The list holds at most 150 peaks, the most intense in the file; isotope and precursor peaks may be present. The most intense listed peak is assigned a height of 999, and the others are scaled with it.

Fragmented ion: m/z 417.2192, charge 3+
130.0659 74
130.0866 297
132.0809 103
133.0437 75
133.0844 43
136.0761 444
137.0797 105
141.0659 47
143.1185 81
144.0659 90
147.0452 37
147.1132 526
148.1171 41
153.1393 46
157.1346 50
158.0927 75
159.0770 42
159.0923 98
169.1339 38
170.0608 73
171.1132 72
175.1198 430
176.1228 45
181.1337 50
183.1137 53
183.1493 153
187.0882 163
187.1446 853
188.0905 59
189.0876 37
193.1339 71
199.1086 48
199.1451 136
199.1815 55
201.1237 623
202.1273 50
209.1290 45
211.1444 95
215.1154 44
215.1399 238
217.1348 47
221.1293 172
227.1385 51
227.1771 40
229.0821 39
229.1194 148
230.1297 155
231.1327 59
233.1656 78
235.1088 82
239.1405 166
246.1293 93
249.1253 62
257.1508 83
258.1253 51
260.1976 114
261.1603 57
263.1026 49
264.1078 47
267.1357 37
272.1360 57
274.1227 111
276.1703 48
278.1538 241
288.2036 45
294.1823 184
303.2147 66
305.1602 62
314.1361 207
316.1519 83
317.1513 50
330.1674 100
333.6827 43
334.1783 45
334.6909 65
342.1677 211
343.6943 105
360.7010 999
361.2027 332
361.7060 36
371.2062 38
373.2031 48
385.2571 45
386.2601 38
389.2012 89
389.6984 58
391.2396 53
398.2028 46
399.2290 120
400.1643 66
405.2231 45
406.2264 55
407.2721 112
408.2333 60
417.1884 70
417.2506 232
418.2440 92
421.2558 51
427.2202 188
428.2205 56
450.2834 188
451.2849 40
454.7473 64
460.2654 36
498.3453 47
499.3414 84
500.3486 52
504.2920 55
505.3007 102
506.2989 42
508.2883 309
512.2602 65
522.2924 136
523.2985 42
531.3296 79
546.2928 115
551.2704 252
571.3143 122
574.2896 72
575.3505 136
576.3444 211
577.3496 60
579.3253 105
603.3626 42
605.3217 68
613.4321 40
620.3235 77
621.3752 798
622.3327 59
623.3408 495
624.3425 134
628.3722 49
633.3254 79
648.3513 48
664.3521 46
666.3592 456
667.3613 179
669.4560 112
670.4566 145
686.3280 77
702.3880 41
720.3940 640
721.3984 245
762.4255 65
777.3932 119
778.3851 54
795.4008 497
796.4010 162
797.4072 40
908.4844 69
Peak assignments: 175.1198: y1+ +R | 303.2147: y2+ +K | 450.2834: y3+ +F | 579.3253: y4+ +E | 666.3592: y5+ +S | 333.6827: y5++ | 795.4008: y6+ +E | 398.2028: y6++ | 908.4844: y7+ +I | 454.7473: y7++ | 512.2602: y8++ +D | 227.1385: b2+ +[Acetyl]-LA | 342.1677: b3+ +D | 158.0927: y1-NH3+ | 217.1348: y3-NH3++ | 648.3513: y5-H2O+ | 777.3932: y6-H2O+ | 389.2012: y6-H2O++ | 209.1290: b2-H2O+ | 199.1451: a2+ | 176.1228: y1+ iso1 | 451.2849: y3+ iso1 | 667.3613: y5+ iso1 | 796.4010: y6+ iso1 | 797.4072: y6+ iso2
Sequence: [Acetyl]-LADIESEFKR (0.85); alternatively anything else (0.15)
Mods: acetylation on the N-terminus | Intensity explained: 17% | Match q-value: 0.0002

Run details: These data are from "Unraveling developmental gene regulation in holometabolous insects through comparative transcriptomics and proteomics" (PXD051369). Organism of origin: Bombyx mori. The sample: material: whole animal; time: pupa, day 3 post-pupation; stage: pupa. Digestion was done with trypsin. Acquired on Orbitrap Exploris 480 with HCD.